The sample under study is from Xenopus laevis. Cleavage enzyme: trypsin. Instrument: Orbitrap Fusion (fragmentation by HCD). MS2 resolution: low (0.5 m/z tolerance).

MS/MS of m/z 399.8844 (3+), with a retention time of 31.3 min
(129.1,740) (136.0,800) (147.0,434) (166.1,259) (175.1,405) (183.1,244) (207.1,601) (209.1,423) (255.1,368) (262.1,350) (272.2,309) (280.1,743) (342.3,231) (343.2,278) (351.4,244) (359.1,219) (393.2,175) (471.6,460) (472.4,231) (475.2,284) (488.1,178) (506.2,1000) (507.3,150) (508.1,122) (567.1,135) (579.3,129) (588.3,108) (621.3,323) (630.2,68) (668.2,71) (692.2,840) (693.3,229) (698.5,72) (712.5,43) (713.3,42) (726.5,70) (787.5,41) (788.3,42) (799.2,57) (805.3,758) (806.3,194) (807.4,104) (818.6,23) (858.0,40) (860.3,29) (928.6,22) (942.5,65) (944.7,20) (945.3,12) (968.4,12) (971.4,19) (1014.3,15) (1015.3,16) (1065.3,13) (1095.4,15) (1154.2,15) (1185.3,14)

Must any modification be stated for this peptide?
None to report.

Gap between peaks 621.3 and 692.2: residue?
Observed difference: 70.9. Matching residue: alanine (A). Residue mass: 71.0.

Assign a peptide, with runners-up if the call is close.
IAAHLADFSPR (confidence 0.99)

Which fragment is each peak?
175.1 -> y1 | 272.2 -> y2 | 280.1 -> b6-18^2 | 359.1 -> y3 | 393.2 -> b4 | 471.6 -> y8^2 | 506.2 -> y4 | 621.3 -> y5 | 692.2 -> y6 | 693.3 -> y6 M+1 | 788.3 -> y7-17 | 805.3 -> y7 | 806.3 -> y7 M+1 | 942.5 -> y8

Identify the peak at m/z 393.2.
Ion b4 is the peak at m/z 393.2: the first 4 residues (IAAH), charge 1+.

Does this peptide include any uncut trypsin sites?
Count: 0.

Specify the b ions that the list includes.
b4.